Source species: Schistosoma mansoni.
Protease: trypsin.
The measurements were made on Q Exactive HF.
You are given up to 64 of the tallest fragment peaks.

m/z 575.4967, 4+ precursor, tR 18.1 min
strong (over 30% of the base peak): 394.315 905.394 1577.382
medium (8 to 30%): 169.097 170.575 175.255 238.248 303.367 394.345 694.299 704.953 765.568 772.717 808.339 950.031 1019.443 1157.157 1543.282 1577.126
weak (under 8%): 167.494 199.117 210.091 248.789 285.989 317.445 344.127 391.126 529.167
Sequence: VNQYDSHNNAHNPNDSETSR
Probability correct: 0.60
Precursor neutral mass: 2297.958 Da
Interpreted peaks:
694.299,y6
808.339,y7
905.394,y8
1019.443,y9